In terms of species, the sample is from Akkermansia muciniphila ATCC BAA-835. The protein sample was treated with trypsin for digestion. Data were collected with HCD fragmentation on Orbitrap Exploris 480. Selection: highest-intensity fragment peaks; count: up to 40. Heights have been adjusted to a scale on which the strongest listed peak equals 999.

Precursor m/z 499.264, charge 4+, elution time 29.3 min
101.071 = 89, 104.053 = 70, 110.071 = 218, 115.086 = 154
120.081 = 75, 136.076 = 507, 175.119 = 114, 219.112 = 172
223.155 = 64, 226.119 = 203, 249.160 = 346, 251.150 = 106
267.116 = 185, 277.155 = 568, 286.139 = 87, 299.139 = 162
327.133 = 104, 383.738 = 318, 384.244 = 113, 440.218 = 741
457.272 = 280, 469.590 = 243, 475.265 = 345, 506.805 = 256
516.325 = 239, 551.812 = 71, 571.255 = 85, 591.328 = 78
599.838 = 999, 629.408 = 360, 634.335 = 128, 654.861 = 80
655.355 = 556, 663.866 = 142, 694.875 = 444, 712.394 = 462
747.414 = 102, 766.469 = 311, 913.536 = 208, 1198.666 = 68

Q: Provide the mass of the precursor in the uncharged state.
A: By the relation M = (m/z − 1.00728) × 4, M is 1993.027 Da.

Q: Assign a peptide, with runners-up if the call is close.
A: LYYMPQGEVFHLNKVR
Match confidence: near certain

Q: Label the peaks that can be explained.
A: imm(Q) at 101.071, imm(M) at 104.053, imm(H) at 110.071, imm(F) at 120.081, imm(Y) at 136.076, y1 at 175.119, internal HL-CO at 223.155, internal PQ at 226.119, a2 at 249.160, internal HL at 251.150, b2 at 277.155, internal GEV at 286.139, internal YY-CO at 299.139, internal YY at 327.133, y6^2+ at 383.738, b3 at 440.218, y7^2+ at 457.272, y12^3+ at 475.265, y8^2+ at 506.805, y4 at 516.325, b4 at 571.255, y10-NH3^2+ at 591.328, y10^2+ at 599.838, y5 at 629.408, y11-H2O^2+ at 654.861, y11-NH3^2+ at 655.355, y11^2+ at 663.866, y12^2+ at 712.394, y6 at 766.469, y7 at 913.536, y10 at 1198.666

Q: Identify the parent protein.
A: HlyD family efflux transporter periplasmic adaptor subunit (Amuc_0359, B2UMZ2), residues 314 to 329.

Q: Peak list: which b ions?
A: b2, b3 and b4.

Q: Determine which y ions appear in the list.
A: y1, y4, y5, y6, y7, y8, y10, y11 and y12.